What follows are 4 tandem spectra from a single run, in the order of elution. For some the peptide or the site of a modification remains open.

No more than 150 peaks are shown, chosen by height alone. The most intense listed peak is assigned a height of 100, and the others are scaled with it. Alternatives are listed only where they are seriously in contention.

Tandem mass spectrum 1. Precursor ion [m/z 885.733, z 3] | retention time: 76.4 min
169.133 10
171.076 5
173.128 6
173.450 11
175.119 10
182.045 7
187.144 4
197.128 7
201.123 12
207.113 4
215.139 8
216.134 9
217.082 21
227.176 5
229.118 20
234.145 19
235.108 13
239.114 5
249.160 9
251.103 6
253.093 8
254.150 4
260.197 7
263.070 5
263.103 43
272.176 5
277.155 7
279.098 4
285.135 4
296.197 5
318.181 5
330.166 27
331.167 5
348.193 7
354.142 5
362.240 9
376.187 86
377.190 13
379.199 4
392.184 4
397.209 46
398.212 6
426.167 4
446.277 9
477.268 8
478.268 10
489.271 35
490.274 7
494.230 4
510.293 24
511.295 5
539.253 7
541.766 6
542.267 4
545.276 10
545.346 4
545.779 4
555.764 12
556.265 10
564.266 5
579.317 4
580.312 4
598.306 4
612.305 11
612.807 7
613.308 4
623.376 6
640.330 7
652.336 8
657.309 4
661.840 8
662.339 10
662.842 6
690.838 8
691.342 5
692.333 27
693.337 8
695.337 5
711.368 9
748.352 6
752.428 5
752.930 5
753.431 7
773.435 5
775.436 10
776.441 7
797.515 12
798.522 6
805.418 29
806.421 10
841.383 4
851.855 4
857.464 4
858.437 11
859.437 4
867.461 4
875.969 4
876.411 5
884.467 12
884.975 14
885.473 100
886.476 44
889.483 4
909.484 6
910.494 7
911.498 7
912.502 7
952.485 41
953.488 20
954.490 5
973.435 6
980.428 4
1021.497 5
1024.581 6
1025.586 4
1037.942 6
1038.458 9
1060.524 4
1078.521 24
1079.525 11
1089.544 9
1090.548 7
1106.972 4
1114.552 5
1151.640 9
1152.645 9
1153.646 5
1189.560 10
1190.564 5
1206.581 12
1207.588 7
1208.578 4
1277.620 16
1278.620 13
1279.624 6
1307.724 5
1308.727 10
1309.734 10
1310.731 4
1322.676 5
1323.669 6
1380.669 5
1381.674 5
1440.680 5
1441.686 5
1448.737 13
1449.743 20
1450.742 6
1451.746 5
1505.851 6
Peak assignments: y1 at 175.119; a2 at 201.123; b2 at 229.118; y9^2 at 545.276; y9^2 isotope at 545.779; b5 at 580.312; y12^2 at 690.838; y12^2 isotope at 691.342; y6 at 692.333; y6 isotope at 693.337; b6 at 695.337; y13^2 at 748.352; y7 at 805.418; y7 isotope at 806.421; y15^2 at 841.383; b15^2 at 851.855; y8 at 952.485; y8 isotope at 953.488; y8 2nd isotope at 954.490; b8 at 973.435; y17^2 at 980.428; y18^2 at 1037.942; y9 at 1089.544; y9 isotope at 1090.548; y12 at 1380.669; y12 isotope at 1381.674
Candidates:
1. VELTHDYDGEN[+0.9840]GSFHFISQNSTR with an M+1 precursor, highly likely
Mods: deamidation on N11; Formula: C114H164N32O42; Explained intensity: 18%; Protein: Organic solvent tolerance protein OstA (HMPREF0397_0253, D5RAL8); Organism: Fusobacterium nucleatum; Order taken from the database: V1-E2, L3-H5, Y7-D8, G9-E10, G12-F14, S18-T22

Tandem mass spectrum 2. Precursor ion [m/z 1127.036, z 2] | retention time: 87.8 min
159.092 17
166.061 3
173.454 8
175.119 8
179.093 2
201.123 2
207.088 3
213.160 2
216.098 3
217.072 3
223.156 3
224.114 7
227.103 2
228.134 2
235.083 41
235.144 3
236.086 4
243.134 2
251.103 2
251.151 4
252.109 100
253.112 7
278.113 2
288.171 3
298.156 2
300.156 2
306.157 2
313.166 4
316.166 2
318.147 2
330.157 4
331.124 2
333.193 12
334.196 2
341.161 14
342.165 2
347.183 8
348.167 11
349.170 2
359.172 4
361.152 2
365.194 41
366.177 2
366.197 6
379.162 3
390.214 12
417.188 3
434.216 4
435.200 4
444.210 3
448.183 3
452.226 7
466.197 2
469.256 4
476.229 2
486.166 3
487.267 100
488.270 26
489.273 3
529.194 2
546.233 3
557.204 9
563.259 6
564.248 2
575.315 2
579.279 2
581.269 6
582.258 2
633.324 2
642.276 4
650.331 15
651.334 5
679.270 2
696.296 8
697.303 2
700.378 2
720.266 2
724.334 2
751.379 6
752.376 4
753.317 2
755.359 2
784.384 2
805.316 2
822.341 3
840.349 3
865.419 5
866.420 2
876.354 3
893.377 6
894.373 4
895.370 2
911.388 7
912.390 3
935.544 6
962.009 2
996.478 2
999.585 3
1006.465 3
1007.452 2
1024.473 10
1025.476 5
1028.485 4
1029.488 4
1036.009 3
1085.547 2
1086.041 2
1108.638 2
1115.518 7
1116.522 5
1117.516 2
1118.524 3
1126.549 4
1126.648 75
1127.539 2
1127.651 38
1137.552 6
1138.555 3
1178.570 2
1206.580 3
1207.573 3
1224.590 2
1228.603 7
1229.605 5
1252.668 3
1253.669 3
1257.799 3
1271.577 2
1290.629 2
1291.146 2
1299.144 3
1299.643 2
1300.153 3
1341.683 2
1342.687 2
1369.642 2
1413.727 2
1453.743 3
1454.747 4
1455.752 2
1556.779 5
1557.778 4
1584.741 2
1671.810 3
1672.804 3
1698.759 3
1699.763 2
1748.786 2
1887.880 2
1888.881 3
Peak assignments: imm W at 159.092; int. LS at 201.123; int. NT at 216.098; int. HL-28 at 223.156; a2 at 224.114; b2-17 at 235.083; b2-17 isotope at 236.086; int. SY at 251.103; int. HL at 251.151; b2 at 252.109; b2 isotope at 253.112; int. YN at 278.113; y2-17 at 316.166; int. YPG at 318.147; int. N[+0.9840]GSA at 331.124; y2 at 333.193; y2 isotope at 334.196; int. PGW at 341.161; int. PGW isotope at 342.165; b3-18 at 347.183; b3-17 at 348.167; b3-17 isotope at 349.170; int. YNT-18 at 361.152; b3 at 365.194; b3 isotope at 366.197; int. YNT at 379.162; y3 at 390.214; b4-18 at 434.216; b4-17 at 435.200; b4 at 452.226; int. SYNT at 466.197; y4-18 at 469.256; y4 at 487.267; y4 isotope at 488.270; y4 2nd isotope at 489.273; b5-18 at 563.259; b5-17 at 564.248; b5 at 581.269; y5 at 650.331; y5 isotope at 651.334; b6-17 at 679.270; b6 at 696.296; b6 isotope at 697.303; y6 at 751.379; y6 isotope at 752.376; b7 at 753.317; b8-18 at 822.341; b8 at 840.349; y7 at 865.419; y7 isotope at 866.420; b9-18 at 893.377; b9-18 isotope at 894.373; b9-18 2nd isotope at 895.370; b9 at 911.388; b9 isotope at 912.390; a10 at 996.478; b10-18 at 1006.465; b10-17 at 1007.452; b10 at 1024.473; b10 isotope at 1025.476; y8 at 1028.485; y8 isotope at 1029.488; y9 at 1115.518; y9 isotope at 1116.522; y9 2nd isotope at 1117.516; y9 3rd isotope at 1118.524; b11 at 1137.552; b11 isotope at 1138.555; b12-18 at 1206.580; b12-17 at 1207.573; b12 at 1224.590; y10 at 1228.603; y10 isotope at 1229.605; y11 at 1341.683; y11 isotope at 1342.687; b13-18 at 1369.642; y14 at 1556.779; y14 isotope at 1557.778; b15-18 at 1584.741; y15 at 1671.810; y15 isotope at 1672.804; b16-17 at 1748.786; y17 at 1887.880; y17 isotope at 1888.881
Candidates:
1. NHLSEN[+0.9840]GSAILSYNTYPGWK with an M+1 precursor, highly likely
Mods: deamidation on N6; Formula: C101H146N26O33; Explained intensity: 69%; Protein: Methyltransferase domain protein (HMPREF0397_0624, D5RBN9); Organism: Fusobacterium nucleatum; Order taken from the database: N1-H2, W19-K20

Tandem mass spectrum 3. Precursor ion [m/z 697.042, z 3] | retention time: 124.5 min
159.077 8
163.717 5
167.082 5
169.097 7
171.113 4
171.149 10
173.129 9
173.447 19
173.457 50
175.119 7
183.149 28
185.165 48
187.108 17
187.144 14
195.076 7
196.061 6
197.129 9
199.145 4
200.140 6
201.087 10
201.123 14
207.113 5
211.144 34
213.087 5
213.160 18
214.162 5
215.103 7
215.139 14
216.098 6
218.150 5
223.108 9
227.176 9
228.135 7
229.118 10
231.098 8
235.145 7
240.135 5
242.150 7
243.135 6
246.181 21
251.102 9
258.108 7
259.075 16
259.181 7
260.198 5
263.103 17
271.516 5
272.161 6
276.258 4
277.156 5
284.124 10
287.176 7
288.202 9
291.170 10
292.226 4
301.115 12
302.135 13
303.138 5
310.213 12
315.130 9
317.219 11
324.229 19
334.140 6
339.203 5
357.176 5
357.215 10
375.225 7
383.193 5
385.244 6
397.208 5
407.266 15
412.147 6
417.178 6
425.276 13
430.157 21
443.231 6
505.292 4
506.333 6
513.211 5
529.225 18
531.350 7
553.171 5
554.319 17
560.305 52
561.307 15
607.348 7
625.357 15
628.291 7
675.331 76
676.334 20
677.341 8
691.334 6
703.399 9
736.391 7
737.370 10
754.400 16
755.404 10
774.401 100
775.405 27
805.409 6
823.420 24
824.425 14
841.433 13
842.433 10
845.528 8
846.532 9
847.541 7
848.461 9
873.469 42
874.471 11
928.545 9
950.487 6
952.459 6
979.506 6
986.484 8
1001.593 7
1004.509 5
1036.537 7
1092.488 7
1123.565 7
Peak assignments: a2 at 185.165; b2 at 213.160; b2 isotope at 214.162; y2 at 246.181; int. TEA-18 at 284.124; int. N[+0.9840]GQ at 301.115; int. TEA at 302.135; int. TEA isotope at 303.138; b3 at 310.213; int. GQE at 315.130; int. LPL at 324.229; int. QEV at 357.176; y3-18 at 357.215; y3 at 375.225; int. PLLT at 425.276; int. N[+0.9840]GQE at 430.157; int. PLLTE at 554.319; y5 at 560.305; y5 isotope at 561.307; int. PLLTEA at 625.357; y6 at 675.331; y6 isotope at 676.334; y6 2nd isotope at 677.341; y7 at 774.401; y7 isotope at 775.405; y8 at 873.469; y8 isotope at 874.471; y9 at 1036.537; y10 at 1123.565
Candidates:
1. VLPLLTEAESYVVN[+0.9840]GQEVK, almost certain
Mods: deamidation on N14; Formula: C94H153N21O32; Explained intensity: 43%; Protein: Uncharacterized protein (HMPREF0397_0878, D5RCE3); Organism: Fusobacterium nucleatum; Order taken from the database: V1-L2, L4-E9, G15-Q16, V18-K19

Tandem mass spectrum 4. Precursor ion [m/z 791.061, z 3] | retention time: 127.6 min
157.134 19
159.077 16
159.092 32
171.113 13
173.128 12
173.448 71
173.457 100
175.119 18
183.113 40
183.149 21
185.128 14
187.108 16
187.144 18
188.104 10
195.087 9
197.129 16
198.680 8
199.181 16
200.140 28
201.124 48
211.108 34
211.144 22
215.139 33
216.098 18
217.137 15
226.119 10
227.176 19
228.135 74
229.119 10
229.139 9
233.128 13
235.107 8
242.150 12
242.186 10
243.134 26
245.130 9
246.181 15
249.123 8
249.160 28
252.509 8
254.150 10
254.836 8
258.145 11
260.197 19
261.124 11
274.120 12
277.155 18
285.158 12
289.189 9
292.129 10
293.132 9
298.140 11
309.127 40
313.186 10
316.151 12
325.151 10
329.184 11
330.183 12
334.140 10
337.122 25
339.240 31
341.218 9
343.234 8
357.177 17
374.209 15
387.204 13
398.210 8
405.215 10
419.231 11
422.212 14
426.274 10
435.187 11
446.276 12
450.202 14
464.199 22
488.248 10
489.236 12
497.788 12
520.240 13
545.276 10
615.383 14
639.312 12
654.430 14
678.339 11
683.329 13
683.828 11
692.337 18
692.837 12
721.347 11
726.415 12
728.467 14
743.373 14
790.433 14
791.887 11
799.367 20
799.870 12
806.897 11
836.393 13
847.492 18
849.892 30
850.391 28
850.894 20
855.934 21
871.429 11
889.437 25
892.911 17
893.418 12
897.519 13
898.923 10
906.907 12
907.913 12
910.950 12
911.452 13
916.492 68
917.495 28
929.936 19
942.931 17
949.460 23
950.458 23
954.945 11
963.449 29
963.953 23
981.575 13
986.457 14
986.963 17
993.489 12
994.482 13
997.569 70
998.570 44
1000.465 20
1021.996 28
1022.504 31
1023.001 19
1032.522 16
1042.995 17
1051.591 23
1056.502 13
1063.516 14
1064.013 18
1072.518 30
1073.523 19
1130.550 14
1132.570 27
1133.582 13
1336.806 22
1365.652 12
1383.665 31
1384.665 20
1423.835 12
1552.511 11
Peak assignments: imm W at 159.092; a2 at 200.140; b2-17 at 211.108; b2 at 228.135; b2 isotope at 229.139; y2-18 at 242.186; y2 at 260.197; b3 at 329.184; int. GFE at 334.140; int. EVQ at 357.177; int. TGFE at 435.187; y3 at 446.276; y7^2 at 464.199; y11-18^2 at 683.329; y11-18^2 isotope at 683.828; y11^2 at 692.337; y11^2 isotope at 692.837; b7-18 at 743.373; b8-18 at 871.429; b8 at 889.437; y15-18^2 at 910.950; y15-18^2 isotope at 911.452; y16^2 at 993.489; y17^2 at 1021.996; y17^2 isotope at 1022.504; y17^2 2nd isotope at 1023.001; y18-18^2 at 1063.516; y18-18^2 isotope at 1064.013; y18^2 at 1072.518; y11-18 at 1365.652; y11 at 1383.665; y11 isotope at 1384.665
Candidates:
1. INTGFEVQVPLFVEQGEWIK plus a calcium ion in place of two protons (+37.947 Da), site not determined, about even

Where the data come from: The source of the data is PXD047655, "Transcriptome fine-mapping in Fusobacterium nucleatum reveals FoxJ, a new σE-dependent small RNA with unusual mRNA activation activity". The sample material stems from Fusobacterium nucleatum subsp. nucleatum ATCC 23726. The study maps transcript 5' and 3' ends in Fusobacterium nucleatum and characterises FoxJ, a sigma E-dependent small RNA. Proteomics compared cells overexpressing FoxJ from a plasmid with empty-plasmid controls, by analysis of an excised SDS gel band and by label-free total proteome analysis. The sample: strain: ATCC 23726; material: cells; genome: NZ_CP028109.1. Digestion protease: trypsin. The spectra come from Orbitrap Fusion, and fragmentation was by HCD.